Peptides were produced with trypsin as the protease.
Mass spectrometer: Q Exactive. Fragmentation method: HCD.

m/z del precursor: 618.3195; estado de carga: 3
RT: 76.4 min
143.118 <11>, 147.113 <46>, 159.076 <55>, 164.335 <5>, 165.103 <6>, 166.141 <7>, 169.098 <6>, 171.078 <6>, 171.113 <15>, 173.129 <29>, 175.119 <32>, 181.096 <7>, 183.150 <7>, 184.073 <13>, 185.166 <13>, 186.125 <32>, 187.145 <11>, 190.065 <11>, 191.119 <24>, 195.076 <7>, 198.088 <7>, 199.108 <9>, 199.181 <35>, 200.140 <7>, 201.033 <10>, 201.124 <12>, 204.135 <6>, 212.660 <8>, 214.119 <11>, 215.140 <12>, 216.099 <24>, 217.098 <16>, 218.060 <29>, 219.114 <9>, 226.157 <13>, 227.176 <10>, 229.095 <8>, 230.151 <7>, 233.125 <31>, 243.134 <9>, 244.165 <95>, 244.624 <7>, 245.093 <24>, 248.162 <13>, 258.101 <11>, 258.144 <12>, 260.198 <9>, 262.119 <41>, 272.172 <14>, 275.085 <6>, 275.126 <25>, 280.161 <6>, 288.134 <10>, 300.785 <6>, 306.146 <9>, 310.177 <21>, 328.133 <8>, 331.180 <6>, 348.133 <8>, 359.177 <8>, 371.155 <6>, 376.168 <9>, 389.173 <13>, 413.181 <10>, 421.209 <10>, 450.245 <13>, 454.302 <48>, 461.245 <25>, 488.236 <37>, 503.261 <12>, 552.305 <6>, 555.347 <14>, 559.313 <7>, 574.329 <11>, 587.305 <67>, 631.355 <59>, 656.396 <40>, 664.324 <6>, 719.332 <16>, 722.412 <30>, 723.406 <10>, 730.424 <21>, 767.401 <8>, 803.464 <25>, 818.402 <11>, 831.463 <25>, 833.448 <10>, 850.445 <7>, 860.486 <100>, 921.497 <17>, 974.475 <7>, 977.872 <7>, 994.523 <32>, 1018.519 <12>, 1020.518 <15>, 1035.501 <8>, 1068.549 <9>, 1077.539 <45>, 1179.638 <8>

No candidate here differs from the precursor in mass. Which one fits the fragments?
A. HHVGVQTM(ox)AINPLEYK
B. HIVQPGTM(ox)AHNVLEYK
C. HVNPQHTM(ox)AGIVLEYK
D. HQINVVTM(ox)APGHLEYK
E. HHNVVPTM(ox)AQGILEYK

Choice E, HHNVVPTM(ox)AQGILEYK. Tally of matched b and y ions: 4 for A, 3 for B, 3 for C, 3 for D and 11 for E.

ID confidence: confident
Interpreted peaks:
y1 147.11
b4 2+ 244.62
b2 275.13
y2 310.18
b3-H2O 371.16
b3 389.17
y3-H2O 421.21
b4 488.24
y4 552.31
a5 559.31
b5 587.31
y6 722.41
b7-H2O 767.40
y7-NH3 833.45
y8 921.50
y9 1068.55
Probable co-eluting peptide: SAGC(cam)GFTTPLPK, 2+, precursor 618.31. Ions: b2 159.08, b3 216.10, y2 244.17, y4 454.30, y6 656.40, y7 803.46, y8 860.49, y9 1020.52, y10 1077.54